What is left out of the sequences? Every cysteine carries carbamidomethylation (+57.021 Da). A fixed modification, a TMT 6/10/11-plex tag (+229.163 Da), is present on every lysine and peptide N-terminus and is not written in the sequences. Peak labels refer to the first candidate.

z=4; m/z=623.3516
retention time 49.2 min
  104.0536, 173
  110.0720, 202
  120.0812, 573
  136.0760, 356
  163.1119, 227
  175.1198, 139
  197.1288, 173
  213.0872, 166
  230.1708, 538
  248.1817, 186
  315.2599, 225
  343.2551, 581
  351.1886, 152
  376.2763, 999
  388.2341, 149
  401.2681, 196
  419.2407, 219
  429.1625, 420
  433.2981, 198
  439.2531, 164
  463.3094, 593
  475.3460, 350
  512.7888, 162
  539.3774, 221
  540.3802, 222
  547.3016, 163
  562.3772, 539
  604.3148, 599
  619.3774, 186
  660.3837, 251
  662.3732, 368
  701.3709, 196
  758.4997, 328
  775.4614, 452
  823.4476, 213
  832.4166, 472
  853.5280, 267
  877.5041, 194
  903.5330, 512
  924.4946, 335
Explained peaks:
m/z 104.0536: imm. M
m/z 230.1708: intact tag
m/z 315.2599: a1
m/z 343.2551: b1
m/z 376.2763: y1
m/z 429.1625: internal-PDTD
m/z 463.3094: y2
m/z 562.3772: y3
m/z 662.3732: b4
m/z 758.4997: y5
m/z 775.4614: b5
Best candidate: ITM(+15.99)ALLESSLPDTDPVVSK
Assignment confidence: highly likely, 90%
Formula: C104[13C]8H190N22[15N]2O36S
Calculated monoisotopic mass: 2489.3704 Da
Intensity explained: 41%
Stretches of unproven order: T2-A4, L6-D14, P15-V16

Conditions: Organism of origin: Rattus norvegicus. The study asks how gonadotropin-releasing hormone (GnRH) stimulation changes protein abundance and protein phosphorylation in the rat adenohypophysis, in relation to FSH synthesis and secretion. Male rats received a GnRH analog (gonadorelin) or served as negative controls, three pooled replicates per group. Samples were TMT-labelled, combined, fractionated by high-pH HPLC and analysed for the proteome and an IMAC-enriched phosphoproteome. Sample details: material: adenohypophysis; multiplexed conditions: negative control and GnRH (gonadorelin) treated. Proteins were cut into peptides with trypsin. Precursors were fragmented using HCD; instrument: Q Exactive HF.